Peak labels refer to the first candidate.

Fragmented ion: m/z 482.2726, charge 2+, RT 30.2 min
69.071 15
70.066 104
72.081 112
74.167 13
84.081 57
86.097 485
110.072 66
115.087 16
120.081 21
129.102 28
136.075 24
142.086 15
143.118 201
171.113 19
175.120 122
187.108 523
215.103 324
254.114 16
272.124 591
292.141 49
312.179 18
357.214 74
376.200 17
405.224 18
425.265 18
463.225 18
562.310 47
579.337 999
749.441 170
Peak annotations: 175.12 [y1], 425.27 [y3], 579.34 [y5], 749.44 [y7], 215.10 [b2], 272.12 [b3], 562.31 [y5-17], 254.11 [b3-18], 187.11 [a2], 143.12 [int(GI-28)], 171.11 [int(GI)], 292.14 [int(PGH)], 405.22 [int(IPGH)], 70.07 [Imm-P], 72.08 [Imm-V], 86.10 [Imm-L/I], 110.07 [Imm-H]
Putative peptide: DVGIPGHLR (almost certain, 99%)
Formula: C42H70N14O12 | Precursor mass error: +0.9 ppm | Intensity explained: 92% | Cleavages seen: 5 of 8 | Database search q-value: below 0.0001 | Order not fixed by the main ion series: D1-V2, P5-G6, H7-L8

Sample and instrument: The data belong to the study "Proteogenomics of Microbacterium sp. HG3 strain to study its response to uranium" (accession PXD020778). The biological source of the sample is Microbacterium sp. Sample conditions: strain: HG3. enzyme=trypsin. Instrument = Q Exactive HF.